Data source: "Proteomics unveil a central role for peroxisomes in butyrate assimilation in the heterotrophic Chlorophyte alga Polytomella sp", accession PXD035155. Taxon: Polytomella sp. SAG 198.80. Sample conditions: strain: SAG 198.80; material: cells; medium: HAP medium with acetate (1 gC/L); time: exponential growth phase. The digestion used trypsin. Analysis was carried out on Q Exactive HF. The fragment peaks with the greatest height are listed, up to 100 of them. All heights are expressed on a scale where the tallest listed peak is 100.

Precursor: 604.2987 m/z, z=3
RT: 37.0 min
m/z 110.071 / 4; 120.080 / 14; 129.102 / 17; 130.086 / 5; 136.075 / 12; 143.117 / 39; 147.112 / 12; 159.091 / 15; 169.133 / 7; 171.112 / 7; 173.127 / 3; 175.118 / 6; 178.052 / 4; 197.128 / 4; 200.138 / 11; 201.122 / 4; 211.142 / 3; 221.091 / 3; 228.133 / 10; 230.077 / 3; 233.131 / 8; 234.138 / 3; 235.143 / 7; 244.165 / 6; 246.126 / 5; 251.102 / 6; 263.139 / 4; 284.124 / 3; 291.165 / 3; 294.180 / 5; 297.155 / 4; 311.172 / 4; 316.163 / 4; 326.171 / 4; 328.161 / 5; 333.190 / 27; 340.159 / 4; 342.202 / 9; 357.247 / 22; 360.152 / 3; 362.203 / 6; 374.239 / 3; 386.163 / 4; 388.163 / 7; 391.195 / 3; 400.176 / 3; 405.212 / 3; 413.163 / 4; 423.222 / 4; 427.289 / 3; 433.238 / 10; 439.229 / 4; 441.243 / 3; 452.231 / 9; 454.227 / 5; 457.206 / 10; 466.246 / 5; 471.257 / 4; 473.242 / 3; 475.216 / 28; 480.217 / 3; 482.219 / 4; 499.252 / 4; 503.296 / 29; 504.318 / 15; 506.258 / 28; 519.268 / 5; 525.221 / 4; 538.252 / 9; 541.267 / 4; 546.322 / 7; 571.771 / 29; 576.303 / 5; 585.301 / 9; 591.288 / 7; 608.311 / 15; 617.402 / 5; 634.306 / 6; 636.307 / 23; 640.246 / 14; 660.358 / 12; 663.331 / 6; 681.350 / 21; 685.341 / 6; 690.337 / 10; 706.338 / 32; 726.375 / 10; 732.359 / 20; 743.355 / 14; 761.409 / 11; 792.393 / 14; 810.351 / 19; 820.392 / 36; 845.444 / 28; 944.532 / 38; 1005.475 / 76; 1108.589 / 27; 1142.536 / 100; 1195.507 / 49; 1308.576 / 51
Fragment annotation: {"y1 +K": 147.112, "y2 +W": 333.190, "y4 +GL": 503.296, "y6 +ND": 732.359, "y7 +L": 845.444, "y7(2+)": 423.222, "y8 +C[Carbamidomethyl]": 1005.475, "y9 +H": 1142.536, "y9(2+)": 571.771, "y11(2+) +NL": 685.341, "b2 +GI": 171.112, "b3 +G": 228.133, "b12": 1308.576, "y1-H2O": 129.102, "y1-NH3": 130.086, "y2-NH3": 316.163, "b6-H2O": 538.252, "b9-NH3(2+)": 475.216, "a2": 143.117, "a3": 200.138, "internal-DN": 230.077, "internal-GVDN": 386.163, "internal-C[Carbamidomethyl]LN": 388.163, "internal-DNLH": 480.217, "internal-NLHC[Carbamidomethyl]": 525.221, "imm(H)": 110.071, "imm(W)": 159.091}
Sequence: GIGVDNLHC[Carbamidomethyl]LNDGLWK 99%
Calculated mass: 1809.8832 Da | Error: -4.9 ppm | Matched intensity: 44% | Bond coverage: 10 of 15 | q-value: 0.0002 | From protein: PUA domain-containing protein (PPAR00522_LOCUS8660, A0A7S0UUF1) | Observed mass: 1809.874 Da